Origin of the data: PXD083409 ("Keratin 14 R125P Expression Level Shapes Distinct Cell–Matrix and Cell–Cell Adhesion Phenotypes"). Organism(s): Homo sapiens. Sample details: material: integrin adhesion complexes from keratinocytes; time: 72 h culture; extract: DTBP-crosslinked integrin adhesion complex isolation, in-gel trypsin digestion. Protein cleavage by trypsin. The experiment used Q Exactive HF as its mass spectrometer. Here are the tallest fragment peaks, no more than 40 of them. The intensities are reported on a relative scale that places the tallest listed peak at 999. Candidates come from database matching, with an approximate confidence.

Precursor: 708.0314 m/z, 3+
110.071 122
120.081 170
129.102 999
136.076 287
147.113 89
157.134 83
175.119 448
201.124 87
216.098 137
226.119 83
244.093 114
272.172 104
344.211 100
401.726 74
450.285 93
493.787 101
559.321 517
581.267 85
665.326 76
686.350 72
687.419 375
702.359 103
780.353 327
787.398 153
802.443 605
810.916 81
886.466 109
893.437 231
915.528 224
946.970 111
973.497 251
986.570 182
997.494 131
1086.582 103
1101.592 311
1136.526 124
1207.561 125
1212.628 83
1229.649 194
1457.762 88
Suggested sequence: KTGSQYDIQDAIDKGLVDR, probability 99%
Chemical formula: C90H148N26O33
Theoretical neutral mass: 2121.0702 Da
Share of listed intensity explained: 66%
Bond coverage: 13 of 18
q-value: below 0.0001
Protein match: Desmoplakin (DSP, P15924)
Location: 2523-2541
Ions assigned:
110.071 122 none
120.081 170 none
129.102 999 none
136.076 287 Imm-Y
147.113 89 none
157.134 83 none
175.119 448 y(1)
201.124 87 none
216.098 137 int. SQ
226.119 83 none
244.093 114 int. QD
272.172 104 none
344.211 100 y(6)^2+
401.726 74 y(7)^2+
450.285 93 none
493.787 101 y(9)^2+
559.321 517 y(5)
581.267 85 none
665.326 76 b(6)
686.350 72 none
687.419 375 y(6)
702.359 103 parent-17^3+
780.353 327 b(7)
787.398 153 none
802.443 605 y(7)
810.916 81 y(14)^2+
886.466 109 none
893.437 231 b(8)
915.528 224 y(8)
946.970 111 y(17)^2+
973.497 251 none
986.570 182 y(9)
997.494 131 y(18)^2+
1086.582 103 none
1101.592 311 y(10)
1136.526 124 b(10)
1207.561 125 b(11)
1212.628 83 y(11)-17
1229.649 194 y(11)
1457.762 88 y(13)